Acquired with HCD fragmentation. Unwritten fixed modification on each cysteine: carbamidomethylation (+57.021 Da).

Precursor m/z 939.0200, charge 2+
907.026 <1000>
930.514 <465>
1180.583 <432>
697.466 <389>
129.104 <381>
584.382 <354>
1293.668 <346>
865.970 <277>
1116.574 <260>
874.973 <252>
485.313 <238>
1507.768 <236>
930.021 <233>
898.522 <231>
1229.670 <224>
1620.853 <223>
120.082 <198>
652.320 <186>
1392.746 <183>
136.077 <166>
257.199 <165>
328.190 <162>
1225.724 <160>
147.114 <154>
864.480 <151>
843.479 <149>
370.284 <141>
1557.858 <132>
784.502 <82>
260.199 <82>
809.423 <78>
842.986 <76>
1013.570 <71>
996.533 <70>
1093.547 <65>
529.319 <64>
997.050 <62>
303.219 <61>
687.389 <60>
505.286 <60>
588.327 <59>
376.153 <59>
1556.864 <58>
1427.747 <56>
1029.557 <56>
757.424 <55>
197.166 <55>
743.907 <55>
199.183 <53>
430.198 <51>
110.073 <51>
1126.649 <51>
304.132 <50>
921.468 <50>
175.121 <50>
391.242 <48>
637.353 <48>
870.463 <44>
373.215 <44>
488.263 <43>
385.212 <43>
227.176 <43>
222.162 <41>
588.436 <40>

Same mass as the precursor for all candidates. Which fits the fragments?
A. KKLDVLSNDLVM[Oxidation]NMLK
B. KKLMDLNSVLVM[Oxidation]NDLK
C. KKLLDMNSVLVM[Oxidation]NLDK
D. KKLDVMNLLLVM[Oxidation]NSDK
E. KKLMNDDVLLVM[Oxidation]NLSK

A (KKLDVLSNDLVM[Oxidation]NMLK). How many b and y ions does each candidate match? 25 for A, 12 for B, 10 for C, 11 for D and 7 for E.

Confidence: 99%
Fragment matches: 147.11 is y1+ +K | 260.20 is y2+ +L | 391.24 is y3+ +M | 505.29 is y4+ +N | 652.32 is y5+ +M[Oxidation] | 864.48 is y7+ +LV | 1093.55 is y9+ +ND | 1180.58 is y10+ +S | 1293.67 is y11+ +L | 1392.75 is y12+ +V | 1507.77 is y13+ +D | 1620.85 is y14+ +L | 874.97 is y15++ +K | 257.20 is b2+ +KK | 370.28 is b3+ +L | 485.31 is b4+ +D | 584.38 is b5+ +V | 697.47 is b6+ +L | 784.50 is b7+ +S | 1013.57 is b9+ +ND | 1126.65 is b10+ +L | 1225.72 is b11+ +V | 743.91 is b13++ +M[Oxidation]N | 809.42 is b14++ +M | 865.97 is b15++ +L | 129.10 is y1-H2O+ | 488.26 is y4-NH3+ | 588.33 is y5-CH4SO+ | 687.39 is y6-CH4SO+ | 1229.67 is y11-CH4SO+ | 996.53 is b9-NH3+ | 907.03 is p-CH4SO++ | 930.02 is p-H2O++ | 930.51 is p-NH3++ | 328.19 is int(LDV) | 430.20 is int(LSND)